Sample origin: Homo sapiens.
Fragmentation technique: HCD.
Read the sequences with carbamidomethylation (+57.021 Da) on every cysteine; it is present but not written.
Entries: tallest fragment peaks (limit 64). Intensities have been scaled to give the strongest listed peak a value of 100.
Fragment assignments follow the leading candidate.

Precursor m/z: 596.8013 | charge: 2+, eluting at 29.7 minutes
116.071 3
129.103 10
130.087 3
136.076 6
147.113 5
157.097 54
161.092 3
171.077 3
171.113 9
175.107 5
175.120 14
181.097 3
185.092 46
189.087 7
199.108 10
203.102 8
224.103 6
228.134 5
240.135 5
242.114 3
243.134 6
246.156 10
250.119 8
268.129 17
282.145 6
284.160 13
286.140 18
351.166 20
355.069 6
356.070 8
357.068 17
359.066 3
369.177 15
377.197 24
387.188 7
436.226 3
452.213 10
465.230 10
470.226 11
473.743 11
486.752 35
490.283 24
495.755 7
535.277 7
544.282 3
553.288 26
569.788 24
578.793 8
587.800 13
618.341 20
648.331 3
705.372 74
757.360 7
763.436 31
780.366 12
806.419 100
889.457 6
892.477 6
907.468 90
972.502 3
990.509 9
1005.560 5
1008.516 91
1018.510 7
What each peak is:
| m/z | ion |
|---|---|
| 157.097 | a_2 |
| 161.092 | int(TS-28) |
| 171.077 | int(TS-18) |
| 171.113 | int(PT-28) |
| 175.107 | int(TT-28) |
| 175.120 | y_1 |
| 181.097 | int(PT-18) |
| 185.092 | b_2 |
| 189.087 | int(TS) |
| 199.108 | int(PT) |
| 203.102 | int(TT) |
| 246.156 | y_2 |
| 268.129 | b_3-18 |
| 286.140 | b_3 |
| 369.177 | b_4-18 |
| 377.197 | y_3 |
| 387.188 | b_4 |
| 470.226 | b_5-18 |
| 490.283 | y_4 |
| 495.755 | y_9-18^2+ |
| 544.282 | y_10-18^2+ |
| 553.288 | y_10^2+ |
| 587.800 | parent-18^2+ |
| 618.341 | y_5 |
| 705.372 | y_6 |
| 806.419 | y_7 |
| 889.457 | y_8-18 |
| 907.468 | y_8 |
| 990.509 | y_9-18 |
| 1008.516 | y_9 |
Peptide call: SPTTTSQIMAR
Certainty: 99%
PTMs: none | Elemental formula: C48H85N15O18S | Precursor error: -3.1 ppm | Bonds covered: 10 of 10 | Species: Homo sapiens | Precursor neutral mass: 1191.588 Da | Order not fixed by the main ion series: none